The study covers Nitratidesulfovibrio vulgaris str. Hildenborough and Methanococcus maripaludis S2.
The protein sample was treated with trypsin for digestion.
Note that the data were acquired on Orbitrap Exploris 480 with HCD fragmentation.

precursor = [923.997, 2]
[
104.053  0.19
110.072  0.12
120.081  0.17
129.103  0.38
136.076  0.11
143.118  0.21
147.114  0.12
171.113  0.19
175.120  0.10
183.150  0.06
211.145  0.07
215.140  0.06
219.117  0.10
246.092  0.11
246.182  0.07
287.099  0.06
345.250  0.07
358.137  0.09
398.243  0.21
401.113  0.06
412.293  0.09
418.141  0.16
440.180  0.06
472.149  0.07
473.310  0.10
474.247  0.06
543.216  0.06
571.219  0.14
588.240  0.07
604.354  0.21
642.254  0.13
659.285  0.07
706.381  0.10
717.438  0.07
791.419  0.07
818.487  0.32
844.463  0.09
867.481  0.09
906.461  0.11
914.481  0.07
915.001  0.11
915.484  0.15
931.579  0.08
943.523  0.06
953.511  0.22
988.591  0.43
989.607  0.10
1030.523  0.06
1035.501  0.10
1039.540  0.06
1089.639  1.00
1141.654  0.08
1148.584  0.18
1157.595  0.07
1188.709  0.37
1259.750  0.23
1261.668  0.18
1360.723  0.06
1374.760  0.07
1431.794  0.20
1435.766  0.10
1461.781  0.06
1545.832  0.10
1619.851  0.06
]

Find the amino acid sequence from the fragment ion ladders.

From precursor m/z 923.997 and charge 2+, the neutral mass comes to 1845.979 Da.

y series, C-terminal residue first, counted from water plus a proton (19.018):
y1 147.114: +128.096 = K
y2 246.182: +99.068 = V
y3 345.250: +99.068 = V
y4 473.310: +128.060 = Q
y5 604.354: +131.044 = M
y6 717.438: +113.084 = L/I
y7 818.487: +101.049 = T
y8 931.579: +113.092 = L/I
y9 988.591: +57.012 = G
y10 1089.639: +101.048 = T
y11 1188.709: +99.070 = V
y12 1259.750: +71.041 = A
y13 1374.760: +115.010 = D
y14 1431.794: +57.034 = G
y15 1545.832: +114.038 = N
Going from the last y ion to the whole peptide (MH+): 301.15 = an unresolved gap

b ladder, read from the N-terminal end, beginning with a proton (1.007):
b2 171.113: +170.106 = possibly A + V, or G + L/I (order not shown)
b ion 588.240: +417.127 = an unresolved gap
b ion 659.285: +71.045 = A

The complement of y 1545.832 lies 131.05 from b 171.113: M

Sequence with mass gaps: <170.106>MNGDAVTGLTLMQVVK. I and L are not distinguished.

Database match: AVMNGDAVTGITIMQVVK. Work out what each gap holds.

The gap of 170.106 is AV, calculated 170.106.
Its calculated mass is 1845.969 Da, and the precursor gives 1845.979.

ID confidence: 99%
Ions assigned:
  104.053 M immonium
  129.103 y1-H2O
  143.118 a2
  147.114 y1
  171.113 b2
  215.140 internal IT
  246.092 internal MN
  246.182 y2
  287.099 internal NGD
  345.250 y3
  358.137 internal NGDA
  418.141 internal MNGD
  473.310 y4
  571.219 b6-NH3
  588.240 b6
  604.354 y5
  642.254 b7-NH3
  659.285 b7
  717.438 y6
  818.487 y7
  915.001 precursor-H2O^2
  915.484 precursor-NH3^2
  931.579 y8
  988.591 y9
  1089.639 y10
  1188.709 y11
  1259.750 y12
  1374.760 y13
  1431.794 y14
  1545.832 y15